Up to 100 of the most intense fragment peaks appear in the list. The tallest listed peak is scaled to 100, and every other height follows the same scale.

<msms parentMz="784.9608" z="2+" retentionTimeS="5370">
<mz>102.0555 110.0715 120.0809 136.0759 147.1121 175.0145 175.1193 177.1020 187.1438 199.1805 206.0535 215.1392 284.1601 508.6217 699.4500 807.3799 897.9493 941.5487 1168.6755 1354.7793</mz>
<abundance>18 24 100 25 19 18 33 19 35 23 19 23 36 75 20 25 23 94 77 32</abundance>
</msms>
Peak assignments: 175.1193 = y1+ | 699.4500 = y6+ | 941.5487 = y8+ | 1168.6755 = y10+ | 1354.7793 = y12+ | 215.1392 = b2+ | 284.1601 = b3-H2O+ | 187.1438 = a2+
Call: ITSVNINQALNLLR [90%]
Formula: C68H121N21O21
Monoisotopic mass: 1567.9046 Da
Explained intensity: 47%
Cleavages seen: 5 of 13
Organism: Mus musculus
Neutral mass: 1567.907 Da
Order not fixed by the main ion series: I1-T2, S3-V4, N5-I6, N7-Q8, A9-L13

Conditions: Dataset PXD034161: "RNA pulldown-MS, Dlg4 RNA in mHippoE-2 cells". The sample derives from Mus musculus. Conditions of this sample: strain: mHippoE-2; material: hippocampal cell line lysate; extract: RNA pulldown, streptavidin-agarose, biotin elution. The digesting enzyme was trypsin. MS used: Q Exactive HF.